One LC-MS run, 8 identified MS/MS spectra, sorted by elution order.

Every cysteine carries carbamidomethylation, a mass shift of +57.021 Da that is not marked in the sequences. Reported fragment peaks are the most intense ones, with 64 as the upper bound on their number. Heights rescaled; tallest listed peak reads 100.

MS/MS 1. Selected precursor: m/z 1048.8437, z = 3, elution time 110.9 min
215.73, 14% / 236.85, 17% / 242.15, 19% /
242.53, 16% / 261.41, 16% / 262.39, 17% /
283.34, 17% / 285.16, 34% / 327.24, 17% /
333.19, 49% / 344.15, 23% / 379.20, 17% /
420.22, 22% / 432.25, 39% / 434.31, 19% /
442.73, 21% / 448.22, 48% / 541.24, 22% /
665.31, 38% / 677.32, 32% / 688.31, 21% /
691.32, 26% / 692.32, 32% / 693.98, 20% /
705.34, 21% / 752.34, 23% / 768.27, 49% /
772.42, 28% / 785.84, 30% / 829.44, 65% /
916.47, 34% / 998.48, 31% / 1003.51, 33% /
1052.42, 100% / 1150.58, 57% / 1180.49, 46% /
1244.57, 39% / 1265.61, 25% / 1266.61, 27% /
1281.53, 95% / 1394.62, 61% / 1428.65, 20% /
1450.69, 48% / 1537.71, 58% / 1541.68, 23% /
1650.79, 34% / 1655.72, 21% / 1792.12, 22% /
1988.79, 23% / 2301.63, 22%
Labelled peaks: y_4 (432.25) | y_8 (772.42) | y_9 +G (829.44) | y_10 +S (916.47) | y_11 +S (1003.51) | y_12 +F (1150.58) | y_13 +D (1265.61) | y_16 +GGA (1450.69) | y_17 +S (1537.71) | y_18 +L (1650.79) | b_3 +VAN (285.16) | b_4 +Y (448.22) | b_11 (1244.57) | b_12^2 +H (691.32) | a_4 (420.22) | y_13 iso1 (1266.61)
Peptide candidates:
  VANYCSGHLLEHILSGGADFSSGPGSVEGVK, probability 0.90
Monoisotopic mass: 3143.4982 Da | Cleavages seen: 14 of 30

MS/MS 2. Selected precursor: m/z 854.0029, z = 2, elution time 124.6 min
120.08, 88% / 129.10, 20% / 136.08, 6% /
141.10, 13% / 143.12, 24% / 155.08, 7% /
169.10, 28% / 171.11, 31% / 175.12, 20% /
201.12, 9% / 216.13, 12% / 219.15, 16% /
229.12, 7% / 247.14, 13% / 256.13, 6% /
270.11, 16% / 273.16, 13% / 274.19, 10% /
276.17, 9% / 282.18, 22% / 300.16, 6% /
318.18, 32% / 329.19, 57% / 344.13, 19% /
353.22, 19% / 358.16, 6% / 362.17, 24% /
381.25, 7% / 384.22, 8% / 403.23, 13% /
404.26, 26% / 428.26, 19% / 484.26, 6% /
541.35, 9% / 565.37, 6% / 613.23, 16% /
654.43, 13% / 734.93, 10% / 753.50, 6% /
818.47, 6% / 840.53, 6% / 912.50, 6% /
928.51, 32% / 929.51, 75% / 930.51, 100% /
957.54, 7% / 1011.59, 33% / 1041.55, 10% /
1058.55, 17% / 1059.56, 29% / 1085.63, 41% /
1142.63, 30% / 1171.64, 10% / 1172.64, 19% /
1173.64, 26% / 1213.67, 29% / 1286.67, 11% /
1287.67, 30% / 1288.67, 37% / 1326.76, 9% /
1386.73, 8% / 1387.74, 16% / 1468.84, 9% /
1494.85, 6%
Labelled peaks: y_1 +R (175.12) | y_3 +PG (329.19) | y_4 +V (428.26) | y_5 +I (541.35) | y_6 +I (654.43) | y_7 +V (753.50) | y_8 +S (840.53) | y_10 +GN (1011.59) | y_11 +M (1142.63) | y_12 +A (1213.67) | y_13 +L (1326.76) | y_15 +PA (1494.85) | b_4 (381.25) | b_6 +LA (565.37)
Peptide candidates:
  VLPALAMGNSVIIVPGR, probability 0.99
Monoisotopic mass: 1705.9913 Da | Cleavages seen: 12 of 16

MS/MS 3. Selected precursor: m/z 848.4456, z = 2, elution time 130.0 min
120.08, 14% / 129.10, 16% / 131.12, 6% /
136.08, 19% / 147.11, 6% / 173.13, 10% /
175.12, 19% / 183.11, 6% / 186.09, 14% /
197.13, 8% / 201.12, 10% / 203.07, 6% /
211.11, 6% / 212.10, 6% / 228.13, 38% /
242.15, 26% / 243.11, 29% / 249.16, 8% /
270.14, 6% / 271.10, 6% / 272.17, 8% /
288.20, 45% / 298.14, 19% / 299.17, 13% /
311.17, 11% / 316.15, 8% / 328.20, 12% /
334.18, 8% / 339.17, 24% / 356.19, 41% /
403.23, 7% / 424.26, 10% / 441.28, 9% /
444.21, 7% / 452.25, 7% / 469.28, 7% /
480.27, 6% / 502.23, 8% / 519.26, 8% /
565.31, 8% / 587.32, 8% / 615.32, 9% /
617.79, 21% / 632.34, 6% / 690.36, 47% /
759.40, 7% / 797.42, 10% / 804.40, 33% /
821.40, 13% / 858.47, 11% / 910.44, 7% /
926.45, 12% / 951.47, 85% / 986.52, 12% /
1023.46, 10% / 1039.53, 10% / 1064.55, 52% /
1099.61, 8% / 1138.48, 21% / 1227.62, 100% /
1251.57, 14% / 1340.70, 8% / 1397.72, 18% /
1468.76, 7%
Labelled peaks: y_1 +R (175.12) | y_6 (690.36) | y_7 +N (804.40) | y_8 +F (951.47) | y_9 +I (1064.55) | y_10 +Y (1227.62) | y_11 +I (1340.70) | y_12 +G (1397.72) | y_13 +A (1468.76) | b_2 +IN (228.13) | b_3 +A (299.17) | b_4 +G (356.19) | b_5 +I (469.28) | b_6 +Y (632.34) | b_2-NH3 (211.11) | b_4-NH3 (339.17) | b_5-NH3 (452.25) | b_6-NH3 (615.32) | a_4 (328.20) | a_5 (441.28) | int(LS-CO) (173.13) | int(LS-H2O) (183.11) | int(NA) (186.09) | int(LS) (201.12) | int(NP) (212.10) | int(AGI) (242.15) | int(NAG) (243.11) | int(GIY) (334.18) | imm(F) (120.08) | imm(Y) (136.08)
Peptide candidates:
  INAGIYIFNPSMLSR, probability 0.99
Monoisotopic mass: 1694.8814 Da | Cleavages seen: 9 of 14

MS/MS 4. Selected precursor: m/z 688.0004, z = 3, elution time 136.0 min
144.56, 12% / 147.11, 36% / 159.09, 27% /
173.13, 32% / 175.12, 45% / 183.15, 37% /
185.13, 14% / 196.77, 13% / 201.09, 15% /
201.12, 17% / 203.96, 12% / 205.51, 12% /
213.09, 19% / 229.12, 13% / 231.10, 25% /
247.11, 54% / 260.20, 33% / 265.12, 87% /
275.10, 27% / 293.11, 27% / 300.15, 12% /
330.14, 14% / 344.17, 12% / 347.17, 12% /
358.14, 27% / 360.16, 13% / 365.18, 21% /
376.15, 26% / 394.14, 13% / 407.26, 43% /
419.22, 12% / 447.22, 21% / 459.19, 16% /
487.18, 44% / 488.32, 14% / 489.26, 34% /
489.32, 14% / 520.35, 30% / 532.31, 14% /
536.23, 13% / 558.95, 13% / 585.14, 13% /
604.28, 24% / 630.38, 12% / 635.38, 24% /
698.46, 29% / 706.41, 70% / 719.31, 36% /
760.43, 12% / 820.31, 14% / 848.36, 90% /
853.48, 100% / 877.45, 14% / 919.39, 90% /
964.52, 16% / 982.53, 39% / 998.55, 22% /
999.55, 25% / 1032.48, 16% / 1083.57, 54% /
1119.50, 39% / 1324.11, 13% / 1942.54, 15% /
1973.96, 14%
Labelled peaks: y_1 +R (175.12) | y_3 +QW (489.26) | y_4 +D (604.28) | y_5 +D (719.31) | y_5^2 (360.16) | y_6 +E (848.36) | y_7 +A (919.39) | y_8 +I (1032.48) | y_9 +S (1119.50) | y_2-NH3 (344.17) | b_4-NH3 (365.18) | imm(W) (159.09)
Peptide candidates:
  LNGPLYDAVSIAEDDQWR, probability 0.90
Monoisotopic mass: 2060.9803 Da | Cleavages seen: 8 of 17

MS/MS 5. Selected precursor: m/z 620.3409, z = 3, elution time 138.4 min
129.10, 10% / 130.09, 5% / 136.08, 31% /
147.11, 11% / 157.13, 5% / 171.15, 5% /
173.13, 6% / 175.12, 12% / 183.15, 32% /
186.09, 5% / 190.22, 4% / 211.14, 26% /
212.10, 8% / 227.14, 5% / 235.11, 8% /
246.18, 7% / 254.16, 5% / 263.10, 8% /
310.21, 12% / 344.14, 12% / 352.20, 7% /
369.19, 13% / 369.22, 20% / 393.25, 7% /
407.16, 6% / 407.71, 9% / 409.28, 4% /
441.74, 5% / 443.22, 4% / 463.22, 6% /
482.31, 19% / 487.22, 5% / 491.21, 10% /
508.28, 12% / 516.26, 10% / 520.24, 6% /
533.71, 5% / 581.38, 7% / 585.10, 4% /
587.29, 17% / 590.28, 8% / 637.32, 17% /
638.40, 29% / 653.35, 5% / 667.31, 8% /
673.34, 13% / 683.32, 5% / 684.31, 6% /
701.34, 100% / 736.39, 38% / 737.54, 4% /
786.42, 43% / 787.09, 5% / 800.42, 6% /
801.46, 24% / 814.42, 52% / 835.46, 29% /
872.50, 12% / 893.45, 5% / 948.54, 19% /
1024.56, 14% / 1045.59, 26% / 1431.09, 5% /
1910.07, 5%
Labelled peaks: y_1 +K (147.11) | y_2 +V (246.18) | y_3 +F (393.25) | y_4 +D (508.28) | y_5 +E (637.32) | y_6 +V (736.39) | y_7 +V (835.46) | y_8 +L (948.54) | y_9 +P (1045.59) | b_2 +RP (254.16) | b_3 +D (369.19) | b_4 +F (516.26) | b_5 +A (587.29) | b_6 +N (701.34) | b_7 +L (814.42) | b_7^2 (407.71) | b_9 +PL (1024.56) | y_1-H2O (129.10) | y_1-NH3 (130.09) | b_6-H2O (683.32) | b_6-NH3 (684.31) | a_6 (673.34) | a_7 (786.42) | int(LP-CO) (183.15) | int(AN) (186.09) | int(LP) (211.14) | int(DF-CO) (235.11) | int(DF) (263.10) | int(PLV) (310.21) | int(VED) (344.14) | int(PLVV) (409.28) | int(VVED) (443.22) | int(VEDF) (491.21) | int(PLVVED) (653.35)
Peptide candidates:
  RPDFANLPLVVEDFVK, probability 0.99
Monoisotopic mass: 1857.9989 Da | Cleavages seen: 14 of 15

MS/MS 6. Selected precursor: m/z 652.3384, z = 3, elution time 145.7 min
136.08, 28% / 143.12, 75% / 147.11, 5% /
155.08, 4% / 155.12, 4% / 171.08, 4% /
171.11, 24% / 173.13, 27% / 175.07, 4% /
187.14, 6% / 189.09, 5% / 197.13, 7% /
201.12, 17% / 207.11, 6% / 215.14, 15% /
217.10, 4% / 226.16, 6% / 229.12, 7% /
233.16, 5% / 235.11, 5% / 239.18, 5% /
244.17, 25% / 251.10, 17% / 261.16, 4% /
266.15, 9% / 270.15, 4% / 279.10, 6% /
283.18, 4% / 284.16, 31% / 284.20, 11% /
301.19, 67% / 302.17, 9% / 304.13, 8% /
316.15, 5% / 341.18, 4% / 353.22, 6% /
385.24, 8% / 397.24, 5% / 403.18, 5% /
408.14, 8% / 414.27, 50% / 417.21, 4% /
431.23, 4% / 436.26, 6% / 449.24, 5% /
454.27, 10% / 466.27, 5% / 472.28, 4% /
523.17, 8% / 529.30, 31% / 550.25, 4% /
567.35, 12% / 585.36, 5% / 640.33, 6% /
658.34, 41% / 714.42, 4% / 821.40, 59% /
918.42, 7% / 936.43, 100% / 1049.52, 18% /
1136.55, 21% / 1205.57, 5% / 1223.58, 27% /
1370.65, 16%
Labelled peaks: y_1 +K (147.11) | y_2 +P (244.17) | y_3 +G (301.19) | y_4 +I (414.27) | y_5 +D (529.30) | y_6 +E (658.34) | y_7 +Y (821.40) | y_8 +D (936.43) | y_9 +L (1049.52) | y_10 +S (1136.55) | y_11 +S (1223.58) | y_12 +F (1370.65) | b_2 +GI (171.11) | b_3 +I (284.20) | b_4 +T (385.24) | b_5 +S (472.28) | b_6 +I (585.36) | y_2-H2O (226.16) | y_3-H2O (283.18) | y_3-NH3 (284.16) | y_4-NH3 (397.24) | y_6-H2O (640.33) | y_8-H2O (918.42) | y_11-H2O (1205.57) | b_5-H2O (454.27) | b_6-H2O (567.35) | b_7-H2O (714.42) | a_2 (143.12) | int(GP) (155.08) | int(TS-H2O) (171.08) | int(SI-CO) (173.13) | int(SS) (175.07) | int(IT-CO) (187.14) | int(TS) (189.09) | int(IT-H2O) (197.13) | int(SI) (201.12) | int(FS-CO) (207.11) | int(IT) (215.14) | int(FS-H2O) (217.10) | int(LD) (229.12) | int(IF-CO) (233.16) | int(FS) (235.11) | int(DY-CO) (251.10) | int(IF) (261.16) | int(DY) (279.10) | int(ITS) (302.17) | int(SLD) (316.15) | int(SSLD) (403.18) | int(DYE) (408.14) | int(TSIF) (449.24) | int(DYED) (523.17) | imm(Y) (136.08)
Peptide candidates:
  GIITSIFSSLDYEDIGPK, probability 0.99
Monoisotopic mass: 1953.9935 Da | Cleavages seen: 16 of 17

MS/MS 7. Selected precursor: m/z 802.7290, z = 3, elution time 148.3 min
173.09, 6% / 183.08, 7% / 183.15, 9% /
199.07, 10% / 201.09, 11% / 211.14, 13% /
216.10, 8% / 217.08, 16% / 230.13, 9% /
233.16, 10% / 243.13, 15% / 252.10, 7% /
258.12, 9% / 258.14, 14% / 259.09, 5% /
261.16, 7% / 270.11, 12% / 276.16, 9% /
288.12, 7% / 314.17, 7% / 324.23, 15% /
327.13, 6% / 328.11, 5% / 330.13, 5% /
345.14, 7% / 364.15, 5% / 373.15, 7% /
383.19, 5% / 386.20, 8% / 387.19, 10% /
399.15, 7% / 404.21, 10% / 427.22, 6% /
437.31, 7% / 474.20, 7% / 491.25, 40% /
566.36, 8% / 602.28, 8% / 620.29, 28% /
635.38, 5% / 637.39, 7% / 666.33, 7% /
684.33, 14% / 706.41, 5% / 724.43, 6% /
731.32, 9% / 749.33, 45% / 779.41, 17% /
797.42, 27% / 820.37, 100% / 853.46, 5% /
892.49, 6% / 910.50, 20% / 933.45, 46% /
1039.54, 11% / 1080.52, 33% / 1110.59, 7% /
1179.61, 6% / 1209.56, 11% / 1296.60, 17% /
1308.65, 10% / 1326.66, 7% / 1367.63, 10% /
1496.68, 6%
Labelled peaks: y_2 +EK (276.16) | y_3 +Q (404.21) | y_4 +S (491.25) | y_5 +E (620.29) | y_6 +E (749.33) | y_7 +A (820.37) | y_8 +L (933.45) | y_9 +F (1080.52) | y_10 +E (1209.56) | y_11 +S (1296.60) | y_12 +A (1367.63) | y_13 +E (1496.68) | b_2 +WA (258.12) | b_3 +D (373.15) | b_4 +T (474.20) | b_6 +PL (684.33) | b_7 +L (797.42) | b_8 +L (910.50) | b_9 +E (1039.54) | b_10 +A (1110.59) | b_12 +SE (1326.66) | y_2-H2O (258.14) | y_3-H2O (386.20) | y_3-NH3 (387.19) | y_5-H2O (602.28) | y_6-H2O (731.32) | b_6-H2O (666.33) | b_7-H2O (779.41) | b_8-H2O (892.49) | b_11-H2O (1179.61) | b_12-H2O (1308.65) | a_2 (230.13) | int(EA-CO) (173.09) | int(EA-H2O) (183.08) | int(PL-CO) (183.15) | int(DT-H2O) (199.07) | int(EA) (201.09) | int(PL) (211.14) | int(SQ) (216.10) | int(DT) (217.08) | int(FL-CO) (233.16) | int(LE) (243.13) | int(EE) (259.09) | int(FL) (261.16) | int(ADT-H2O) (270.11) | int(ADT) (288.12) | int(LEA) (314.17) | int(PLL) (324.23) | int(ESQ-H2O) (327.13) | int(AEE) (330.13) | int(ESQ) (345.14) | int(SEF) (364.15) | int(DTPL) (427.22) | int(PLLL) (437.31) | int(PLLLE) (566.36) | int(PLLLEA) (637.39)
Peptide candidates:
  WADTPLLLEASEFLAEESQEK, probability 0.98
Monoisotopic mass: 2405.1638 Da | Cleavages seen: 17 of 20

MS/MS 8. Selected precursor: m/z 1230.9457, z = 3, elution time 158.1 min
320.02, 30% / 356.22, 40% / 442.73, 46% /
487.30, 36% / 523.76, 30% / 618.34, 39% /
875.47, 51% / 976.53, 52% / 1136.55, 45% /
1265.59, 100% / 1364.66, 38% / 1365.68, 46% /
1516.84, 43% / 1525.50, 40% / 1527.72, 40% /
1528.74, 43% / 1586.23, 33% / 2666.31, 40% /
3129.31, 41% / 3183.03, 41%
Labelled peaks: y_4 (487.30) | y_5 +M (618.34) | y_8 +SAV (875.47) | y_9 +T (976.53) | y_10 +C (1136.55) | y_11 +E (1265.59) | y_12 +V (1364.66) | y_13 +Y (1527.72) | b_3 +LLE (356.22)
Peptide candidates:
  LLELLNPSEVFGDIMIDYTYVECTSAVMQALR, probability 0.90
Monoisotopic mass: 3689.8031 Da | Cleavages seen: 9 of 31

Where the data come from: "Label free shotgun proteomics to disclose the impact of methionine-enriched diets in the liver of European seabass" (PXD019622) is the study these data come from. Source species: Dicentrarchus labrax. Experimental condition: material: liver; time: 85 days of feeding. Protein digestion was performed with trypsin. Instrument of acquisition: Q Exactive.